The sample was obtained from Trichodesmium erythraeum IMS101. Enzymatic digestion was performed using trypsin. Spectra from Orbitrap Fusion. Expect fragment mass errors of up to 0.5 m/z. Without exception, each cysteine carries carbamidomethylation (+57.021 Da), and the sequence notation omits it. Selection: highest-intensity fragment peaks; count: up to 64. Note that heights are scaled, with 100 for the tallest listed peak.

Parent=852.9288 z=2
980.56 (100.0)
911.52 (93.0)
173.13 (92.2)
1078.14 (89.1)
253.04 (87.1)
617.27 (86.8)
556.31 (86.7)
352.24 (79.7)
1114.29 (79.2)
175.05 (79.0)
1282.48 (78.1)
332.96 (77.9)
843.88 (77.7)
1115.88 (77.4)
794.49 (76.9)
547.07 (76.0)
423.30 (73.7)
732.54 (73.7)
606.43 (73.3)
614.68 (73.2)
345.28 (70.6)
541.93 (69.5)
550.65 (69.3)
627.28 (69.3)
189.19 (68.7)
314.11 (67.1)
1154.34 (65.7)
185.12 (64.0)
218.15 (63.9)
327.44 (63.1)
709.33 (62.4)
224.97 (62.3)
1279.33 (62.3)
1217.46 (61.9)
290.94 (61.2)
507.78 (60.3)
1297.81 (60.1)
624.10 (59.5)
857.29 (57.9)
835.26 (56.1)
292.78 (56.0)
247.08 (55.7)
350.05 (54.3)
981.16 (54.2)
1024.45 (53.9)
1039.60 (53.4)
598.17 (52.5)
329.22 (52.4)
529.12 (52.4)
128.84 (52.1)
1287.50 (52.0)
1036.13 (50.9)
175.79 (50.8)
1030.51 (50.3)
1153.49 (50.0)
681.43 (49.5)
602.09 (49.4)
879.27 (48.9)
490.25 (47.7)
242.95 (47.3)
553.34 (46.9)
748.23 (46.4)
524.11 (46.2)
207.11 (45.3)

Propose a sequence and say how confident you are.
1) [Gln->pyro-Glu]-QVVIEELMAYLEER | 99%

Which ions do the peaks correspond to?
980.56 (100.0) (?)
911.52 (93.0) (y7)
173.13 (92.2) (?)
1078.14 (89.1) (?)
253.04 (87.1) (?)
617.27 (86.8) (?)
556.31 (86.7) (?)
352.24 (79.7) (?)
1114.29 (79.2) (?)
175.05 (79.0) (y1)
1282.48 (78.1) (y10)
332.96 (77.9) (?)
843.88 (77.7) (p-H2O^2)
1115.88 (77.4) (?)
794.49 (76.9) (b7)
547.07 (76.0) (?)
423.30 (73.7) (b4)
732.54 (73.7) (?)
606.43 (73.3) (?)
614.68 (73.2) (?)
345.28 (70.6) (?)
541.93 (69.5) (?)
550.65 (69.3) (?)
627.28 (69.3) (?)
189.19 (68.7) (?)
314.11 (67.1) (?)
1154.34 (65.7) (?)
185.12 (64.0) (?)
218.15 (63.9) (?)
327.44 (63.1) (?)
709.33 (62.4) (y5)
224.97 (62.3) (?)
1279.33 (62.3) (?)
1217.46 (61.9) (?)
290.94 (61.2) (?)
507.78 (60.3) (?)
1297.81 (60.1) (?)
624.10 (59.5) (?)
857.29 (57.9) (?)
835.26 (56.1) (?)
292.78 (56.0) (?)
247.08 (55.7) (?)
350.05 (54.3) (?)
981.16 (54.2) (?)
1024.45 (53.9) (y8)
1039.60 (53.4) (?)
598.17 (52.5) (?)
329.22 (52.4) (?)
529.12 (52.4) (?)
128.84 (52.1) (?)
1287.50 (52.0) (?)
1036.13 (50.9) (?)
175.79 (50.8) (?)
1030.51 (50.3) (?)
1153.49 (50.0) (y9)
681.43 (49.5) (b6)
602.09 (49.4) (?)
879.27 (48.9) (?)
490.25 (47.7) (?)
242.95 (47.3) (?)
553.34 (46.9) (?)
748.23 (46.4) (?)
524.11 (46.2) (?)
207.11 (45.3) (?)